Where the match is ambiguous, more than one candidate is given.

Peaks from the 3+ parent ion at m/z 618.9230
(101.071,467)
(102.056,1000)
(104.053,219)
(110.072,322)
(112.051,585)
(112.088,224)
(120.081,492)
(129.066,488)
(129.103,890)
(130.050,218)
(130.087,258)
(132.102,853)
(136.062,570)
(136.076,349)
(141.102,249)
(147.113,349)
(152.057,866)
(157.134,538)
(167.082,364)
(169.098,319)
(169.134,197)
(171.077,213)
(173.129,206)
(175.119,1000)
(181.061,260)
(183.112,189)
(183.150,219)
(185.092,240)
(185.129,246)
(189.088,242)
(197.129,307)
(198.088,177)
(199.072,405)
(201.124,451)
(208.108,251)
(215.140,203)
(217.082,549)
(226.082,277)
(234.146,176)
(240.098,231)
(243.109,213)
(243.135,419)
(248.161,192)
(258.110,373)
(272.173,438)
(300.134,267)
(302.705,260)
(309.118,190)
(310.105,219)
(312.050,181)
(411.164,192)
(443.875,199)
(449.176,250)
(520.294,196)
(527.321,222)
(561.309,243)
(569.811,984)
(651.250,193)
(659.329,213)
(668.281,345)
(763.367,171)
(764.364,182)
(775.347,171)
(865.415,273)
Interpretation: QNGS[+79.9663]PMAIEQNGAESEL [good, 85%]; or anything else [speculative, 15%]
PTMs: phosphorylation on S4; Calculated mass: 1853.7503 Da; Matched intensity: 18%; From protein: Casein kinase II subunit beta-1 (ckb-1, Q8TG12); Protein positions: 317-333; Observed mass: 1853.747 Da; Order not shown by the fragments: Q1-N2, S4-E16
Interpreted peaks: 132.102 [y1 +L], 243.109 [b2 +QN], 300.134 [b3 +G], 243.135 [y2-H2O], 226.082 [b2-NH3], 668.281 [b7-H3PO4], 101.071 [a1], 102.056 [imm. E], 104.053 [imm. M]

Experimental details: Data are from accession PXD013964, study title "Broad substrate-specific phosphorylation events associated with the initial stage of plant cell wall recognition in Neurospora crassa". Material from Neurospora crassa was analysed. Sample conditions: strain: FGSC 2489; genotype: wild type; medium: Vogel's salts, pre-grown on 2% sucrose; treatment: D-galacturonic acid + L-rhamnose; dose: 1 mM each; time: 2 minute; extract: IMAC phosphopeptide enrichment. Digestion protease: trypsin. Instrument = Q Exactive.